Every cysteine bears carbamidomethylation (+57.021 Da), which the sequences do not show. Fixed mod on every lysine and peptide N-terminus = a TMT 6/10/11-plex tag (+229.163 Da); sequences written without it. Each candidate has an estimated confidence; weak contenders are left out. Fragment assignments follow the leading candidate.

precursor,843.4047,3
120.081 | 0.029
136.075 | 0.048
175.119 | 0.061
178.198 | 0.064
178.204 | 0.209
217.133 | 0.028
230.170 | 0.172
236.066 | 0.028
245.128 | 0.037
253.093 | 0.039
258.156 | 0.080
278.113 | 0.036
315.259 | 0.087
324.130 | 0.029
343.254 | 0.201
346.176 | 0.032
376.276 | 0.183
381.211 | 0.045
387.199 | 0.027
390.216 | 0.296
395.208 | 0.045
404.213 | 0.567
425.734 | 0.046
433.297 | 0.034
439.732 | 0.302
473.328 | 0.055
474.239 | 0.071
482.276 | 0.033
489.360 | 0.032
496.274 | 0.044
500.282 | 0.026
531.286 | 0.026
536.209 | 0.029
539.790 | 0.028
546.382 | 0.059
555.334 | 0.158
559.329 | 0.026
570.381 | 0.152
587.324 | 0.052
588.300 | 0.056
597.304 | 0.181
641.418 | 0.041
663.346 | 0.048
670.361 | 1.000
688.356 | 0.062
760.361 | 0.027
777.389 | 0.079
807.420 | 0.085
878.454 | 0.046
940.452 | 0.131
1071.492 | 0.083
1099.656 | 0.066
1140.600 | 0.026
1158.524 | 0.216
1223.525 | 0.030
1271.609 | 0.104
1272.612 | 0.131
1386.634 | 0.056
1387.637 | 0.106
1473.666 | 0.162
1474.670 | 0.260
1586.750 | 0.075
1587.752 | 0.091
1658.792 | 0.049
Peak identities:
y1	175.119
b1	343.254
b3	555.334
b4	670.361
b5	807.420
b5(2+)	404.213
b6	878.454
b6(2+)	439.732
b7(2+)	496.274
b8(2+)	539.790
b9(2+)	597.304
y8-CH4SO	1071.492
y9-CH4SO	1158.524
y10-CH4SO	1271.609
y11-CH4SO	1386.634
y12-CH4SO	1473.666
y13-CH4SO	1586.750
b5-H2O(2+)	395.208
b9-H2O(2+)	588.300
b11-H2O(2+)	688.356
a1	315.259
internal DH	253.093
internal YN	278.113
internal DHA	324.130
internal PDDHA	536.209
immonium Y	136.075
cleaved tag	230.170
y10-CH4SO 13C	1272.612
y12-CH4SO 13C	1474.670
y13-CH4SO 13C	1587.752
Top hit: IPDDHAISDLSM[Oxidation]YNYIEMR
Estimated confidence: more likely than not
Other contenders: IPDDHAISDLSMYNYIEM[Oxidation]R, less likely
The peaks do not settle the modification site.
Protein match: Kynurenine 3-monooxygenase (Kmo, Q91WN4) | Protein positions: 350-368 | Protein's organism: Mus musculus | Neutral mass: 2527.192 Da

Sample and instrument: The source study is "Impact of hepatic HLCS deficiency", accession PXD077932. The sample was prepared from Mus musculus. The proteins had been digested by trypsin. Note that the data were acquired on Orbitrap Fusion Lumos with HCD fragmentation.